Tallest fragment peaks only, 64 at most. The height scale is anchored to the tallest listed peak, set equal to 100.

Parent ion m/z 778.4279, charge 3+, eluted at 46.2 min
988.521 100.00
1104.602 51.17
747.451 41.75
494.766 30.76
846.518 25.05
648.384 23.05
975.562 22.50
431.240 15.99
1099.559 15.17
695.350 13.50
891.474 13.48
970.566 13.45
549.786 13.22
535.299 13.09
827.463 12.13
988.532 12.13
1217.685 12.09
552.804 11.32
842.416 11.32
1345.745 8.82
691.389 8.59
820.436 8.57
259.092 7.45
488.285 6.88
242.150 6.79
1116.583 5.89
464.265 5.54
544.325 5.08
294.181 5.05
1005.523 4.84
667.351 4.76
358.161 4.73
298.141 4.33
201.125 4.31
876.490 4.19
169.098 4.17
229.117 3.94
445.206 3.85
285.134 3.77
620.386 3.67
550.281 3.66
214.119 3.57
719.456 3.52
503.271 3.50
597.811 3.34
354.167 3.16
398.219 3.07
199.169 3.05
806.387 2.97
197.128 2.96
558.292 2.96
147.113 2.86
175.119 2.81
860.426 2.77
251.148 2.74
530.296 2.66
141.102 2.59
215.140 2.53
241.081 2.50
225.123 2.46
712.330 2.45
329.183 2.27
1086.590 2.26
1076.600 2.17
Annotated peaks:
y1: 147.11
y2: 294.18
y3: 431.24
y4: 544.33
y5: 691.39
y6: 820.44
y7: 891.47
y8: 988.52
y8++: 494.77
y9: 1116.58
b2: 214.12
b4: 464.27
b5: 535.30
b6: 648.38
b7: 747.45
b8: 846.52
b9: 975.56
b9++: 488.29
b10: 1104.60
b10++: 552.80
b11: 1217.69
b12: 1345.75
y9-NH3: 1099.56
y9-H2O++: 549.79
y9-NH3++: 550.28
b10-H2O: 1086.59
a6: 620.39
a7: 719.46
internal-PA-CO: 141.10
internal-PA: 169.10
internal-VE-CO: 201.13
internal-VE: 229.12
internal-EE-H2O: 241.08
internal-LQ: 242.15
internal-LH: 251.15
internal-EE: 259.09
internal-HF: 285.13
internal-PAE: 298.14
internal-VEE: 358.16
internal-FLH: 398.22
internal-PAEF: 445.21
internal-PAEFL: 558.29
internal-PAEFLH: 695.35
Peptide call: VNLHALVVEELQPAEFLHFK
Confidence: very strong
Monoisotopic mass: 2332.2580 Da | Explained intensity: 84% | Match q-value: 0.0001 | Precursor neutral mass: 2332.262 Da | Order taken from the database: V1-N2, L3-H4

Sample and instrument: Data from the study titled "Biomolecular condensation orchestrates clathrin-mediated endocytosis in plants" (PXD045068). The sample was obtained from Arabidopsis thaliana. The study asks how the disordered TPLATE complex subunits AtEH1 and AtEH2 drive biomolecular condensation during clathrin-mediated endocytosis in plants. Proximity labelling with AtEH1 fused to TurboID in Arabidopsis cell suspension cultures identified proximal proteins, compared against a large set of TurboID experiments with unrelated baits. The digest was prepared with trypsin. Mass spectrometer used: Q Exactive.